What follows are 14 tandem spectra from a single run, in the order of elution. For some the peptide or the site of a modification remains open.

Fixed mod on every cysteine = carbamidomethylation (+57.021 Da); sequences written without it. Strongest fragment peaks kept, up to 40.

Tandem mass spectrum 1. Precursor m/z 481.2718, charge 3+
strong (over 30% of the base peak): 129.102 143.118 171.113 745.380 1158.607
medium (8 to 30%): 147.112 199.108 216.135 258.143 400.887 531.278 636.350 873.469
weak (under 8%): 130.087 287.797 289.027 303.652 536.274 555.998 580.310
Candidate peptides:
#1 GIIPTSKPQGSTQK (probable, 90%)
Error: -0.0 ppm
Taxon: Paramecium tetraurelia
Ion assignments: 147.112 (y1 +K); 745.380 (y7); 873.469 (y8 +K); 531.278 (y10^2 +TS); 1158.607 (y11 +P); 636.350 (y12^2 +I); 171.113 (b2 +GI); 129.102 (y1-H2O); 130.087 (y1-NH3); 258.143 (y2-NH3); 143.118 (a2); 199.108 (internal PT); 216.135 (internal SK)

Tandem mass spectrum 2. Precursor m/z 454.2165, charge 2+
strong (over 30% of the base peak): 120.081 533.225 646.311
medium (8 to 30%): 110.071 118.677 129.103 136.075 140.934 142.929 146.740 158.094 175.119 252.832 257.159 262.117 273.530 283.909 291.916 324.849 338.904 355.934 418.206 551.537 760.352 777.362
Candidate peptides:
#1 FNLDQDR (probable, 90%)
Error: -1.2 ppm
Taxon: Paramecium tetraurelia
Ion assignments: 175.119 (y1 +R); 418.206 (y3 +QD); 533.225 (y4 +D); 646.311 (y5 +L); 760.352 (y6 +N); 262.117 (b2 +FN); 158.094 (y1-NH3); 120.081 (imm F)

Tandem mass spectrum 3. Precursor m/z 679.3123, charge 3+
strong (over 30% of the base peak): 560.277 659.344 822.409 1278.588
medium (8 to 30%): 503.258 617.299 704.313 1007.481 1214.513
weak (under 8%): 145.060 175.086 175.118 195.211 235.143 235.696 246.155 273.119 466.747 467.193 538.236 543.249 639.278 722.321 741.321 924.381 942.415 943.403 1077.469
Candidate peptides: not identified

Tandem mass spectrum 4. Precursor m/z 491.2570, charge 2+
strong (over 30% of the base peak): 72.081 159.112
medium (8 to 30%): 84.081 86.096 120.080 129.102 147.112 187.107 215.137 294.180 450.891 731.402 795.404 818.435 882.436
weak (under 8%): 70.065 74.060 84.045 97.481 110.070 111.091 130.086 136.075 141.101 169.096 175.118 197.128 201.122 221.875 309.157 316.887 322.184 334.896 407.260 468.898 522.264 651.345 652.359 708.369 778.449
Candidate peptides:
#1 VSSGPM[+15.9949]LFK (confident, 98%)
Error: -0.7 ppm
Ion assignments: 147.112 (y1 +K); 294.180 (y2 +F); 407.260 (y3 +L); 651.345 (y5 +PM[+15.9949]); 708.369 (y6 +G); 795.404 (y7 +S); 882.436 (y8 +S); 187.107 (b2 +VS); 129.102 (y1-H2O); 130.086 (y1-NH3); 731.402 (y7-CH4SO); 818.435 (y8-CH4SO); 169.096 (b2-H2O); 159.112 (a2); 70.065 (imm P); 72.081 (imm V); 84.081 (imm K-NH3); 86.096 (imm L/I); 120.080 (imm F)

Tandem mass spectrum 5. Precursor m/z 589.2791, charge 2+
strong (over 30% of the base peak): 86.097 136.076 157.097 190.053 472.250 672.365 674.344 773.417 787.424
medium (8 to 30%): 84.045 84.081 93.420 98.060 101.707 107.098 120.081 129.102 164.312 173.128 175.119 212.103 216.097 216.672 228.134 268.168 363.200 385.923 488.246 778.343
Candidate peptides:
#1 [+42.0106]-M[+15.9949]NTTSIPAER (likely, 80%)
Ion assignments: 175.119 (y1 +R); 472.250 (y4 +PAE); 672.365 (y6 +SI); 773.417 (y7 +T); 190.053 (b1 +[+42.0106]-M[+15.9949]); 216.097 (internal NT); 84.045 (imm E-H2O); 86.097 (imm L/I)

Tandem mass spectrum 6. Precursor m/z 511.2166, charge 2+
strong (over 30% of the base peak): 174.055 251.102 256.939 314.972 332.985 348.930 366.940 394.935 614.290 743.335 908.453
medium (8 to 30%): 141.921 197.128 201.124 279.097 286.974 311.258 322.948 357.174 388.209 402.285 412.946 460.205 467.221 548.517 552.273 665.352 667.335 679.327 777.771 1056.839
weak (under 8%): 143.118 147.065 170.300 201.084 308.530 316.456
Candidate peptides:
#1 DYEFYER (possible, 50%)
Ion assignments: 467.221 (y3 +YER); 614.290 (y4 +F); 743.335 (y5 +E); 279.097 (b2 +DY); 251.102 (a2)

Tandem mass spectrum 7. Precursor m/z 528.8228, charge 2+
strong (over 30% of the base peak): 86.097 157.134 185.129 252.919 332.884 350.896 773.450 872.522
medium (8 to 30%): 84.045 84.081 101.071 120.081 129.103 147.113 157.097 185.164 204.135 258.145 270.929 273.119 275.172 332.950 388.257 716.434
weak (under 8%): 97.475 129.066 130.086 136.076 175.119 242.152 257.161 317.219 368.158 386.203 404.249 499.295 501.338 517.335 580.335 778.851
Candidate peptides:
#1 ALVGSQLLQK (probable, 95%)
Error: -2.7 ppm
Taxon: Paramecium tetraurelia
Ion assignments: 147.113 (y1 +K); 275.172 (y2 +Q); 388.257 (y3 +L); 501.338 (y4 +L); 716.434 (y6 +SQ); 773.450 (y7 +G); 872.522 (y8 +V); 185.129 (b2 +AL); 129.103 (y1-H2O); 130.086 (y1-NH3); 257.161 (y2-H2O); 258.145 (y2-NH3); 157.134 (a2); 157.097 (internal VG); 242.152 (internal QL); 273.119 (internal GSQ); 386.203 (internal GSQL); 84.045 (imm Q-NH3); 84.081 (imm K-NH3); 86.097 (imm L/I); 101.071 (imm Q)

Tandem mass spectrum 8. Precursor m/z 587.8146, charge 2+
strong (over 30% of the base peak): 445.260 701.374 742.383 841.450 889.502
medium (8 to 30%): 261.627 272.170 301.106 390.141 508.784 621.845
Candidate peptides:
#1 YGLVDNQLPR (probable, 90%)
Error: +0.4 ppm
Taxon: Paramecium tetraurelia
Ion assignments: 272.170 (y2 +PR); 742.383 (y6); 841.450 (y7 +V)

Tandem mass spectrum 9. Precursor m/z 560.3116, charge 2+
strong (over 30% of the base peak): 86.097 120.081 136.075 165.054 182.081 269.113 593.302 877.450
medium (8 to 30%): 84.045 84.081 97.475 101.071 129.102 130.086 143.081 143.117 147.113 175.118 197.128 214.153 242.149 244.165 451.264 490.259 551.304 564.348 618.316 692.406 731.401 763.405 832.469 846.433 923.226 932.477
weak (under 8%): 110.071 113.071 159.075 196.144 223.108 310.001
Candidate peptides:
#1 QLFIQTVDR (probable, 85%)
Error: +0.2 ppm
Ion assignments: 175.118 (y1 +R); 490.259 (y4 +TVD); 618.316 (y5 +Q); 242.149 (b2 +QL); 731.401 (b6); 101.071 (a1); 214.153 (a2); 551.304 (parent-H2O^2); 84.045 (imm Q-NH3); 86.097 (imm L/I); 120.081 (imm F)

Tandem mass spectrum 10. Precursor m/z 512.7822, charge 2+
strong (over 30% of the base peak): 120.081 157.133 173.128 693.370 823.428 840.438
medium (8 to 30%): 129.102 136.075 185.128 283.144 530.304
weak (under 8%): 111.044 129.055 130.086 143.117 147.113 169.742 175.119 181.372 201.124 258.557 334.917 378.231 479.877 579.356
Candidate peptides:
#1 ALFYNLQR (likely, 80%)
Ion assignments: 175.119 (y1 +R); 530.304 (y4 +NLQ); 693.370 (y5 +Y); 840.438 (y6 +F); 185.128 (b2 +AL); 157.133 (a2); 120.081 (imm F); 136.075 (imm Y)

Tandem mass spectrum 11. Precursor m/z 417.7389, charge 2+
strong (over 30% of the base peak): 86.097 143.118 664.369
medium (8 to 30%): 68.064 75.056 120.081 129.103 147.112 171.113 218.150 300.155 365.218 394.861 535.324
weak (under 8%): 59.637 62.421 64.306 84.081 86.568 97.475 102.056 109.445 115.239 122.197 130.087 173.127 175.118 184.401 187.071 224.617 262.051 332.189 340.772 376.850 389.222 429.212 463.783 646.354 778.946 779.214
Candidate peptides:
#1 GIEGLFAK (probable, 90%)
Error: -1.7 ppm
Ion assignments: 147.112 (y1 +K); 218.150 (y2 +A); 365.218 (y3 +F); 535.324 (y5 +GL); 664.369 (y6 +E); 171.113 (b2 +GI); 300.155 (b3 +E); 129.103 (y1-H2O); 130.087 (y1-NH3); 646.354 (y6-H2O); 143.118 (a2); 187.071 (internal EG); 84.081 (imm K-NH3); 86.097 (imm L/I); 102.056 (imm E); 120.081 (imm F)

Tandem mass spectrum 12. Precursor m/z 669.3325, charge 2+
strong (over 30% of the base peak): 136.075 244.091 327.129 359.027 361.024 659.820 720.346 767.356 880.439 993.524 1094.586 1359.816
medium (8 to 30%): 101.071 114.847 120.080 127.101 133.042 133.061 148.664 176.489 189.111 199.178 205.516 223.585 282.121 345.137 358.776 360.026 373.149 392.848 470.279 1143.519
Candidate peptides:
#1 DQTLIDYENVK (probable, 90%)
Error: -0.5 ppm
Taxon: Paramecium tetraurelia
Ion assignments: 767.356 (y6); 880.439 (y7 +I); 993.524 (y8 +L); 1094.586 (y9 +T); 244.091 (b2 +DQ); 345.137 (b3 +T); 327.129 (b3-H2O); 101.071 (imm Q); 136.075 (imm Y)

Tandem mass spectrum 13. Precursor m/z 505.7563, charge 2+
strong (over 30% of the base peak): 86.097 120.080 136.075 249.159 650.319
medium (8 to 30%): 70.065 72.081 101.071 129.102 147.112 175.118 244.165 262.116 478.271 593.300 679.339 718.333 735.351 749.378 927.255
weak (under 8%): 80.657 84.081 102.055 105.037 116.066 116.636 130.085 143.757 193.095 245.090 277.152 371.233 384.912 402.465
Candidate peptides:
#1 FNVGDGVFR (probable, 95%)
Error: -0.1 ppm
Ion assignments: 175.118 (y1 +R); 478.271 (y4 +GVF); 593.300 (y5 +D); 650.319 (y6 +G); 262.116 (b2 +FN); 245.090 (b2-NH3); 72.081 (imm V); 120.080 (imm F)

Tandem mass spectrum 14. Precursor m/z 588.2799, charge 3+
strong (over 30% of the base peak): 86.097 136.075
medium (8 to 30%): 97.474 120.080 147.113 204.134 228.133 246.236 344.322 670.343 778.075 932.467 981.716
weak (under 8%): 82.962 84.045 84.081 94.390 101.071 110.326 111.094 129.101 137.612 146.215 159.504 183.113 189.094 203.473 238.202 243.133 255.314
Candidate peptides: no peptide assigned

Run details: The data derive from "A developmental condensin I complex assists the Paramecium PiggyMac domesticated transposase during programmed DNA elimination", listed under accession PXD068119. The sample derives from Paramecium tetraurelia. Enzyme: trypsin. Instrument = timsTOF Pro 2.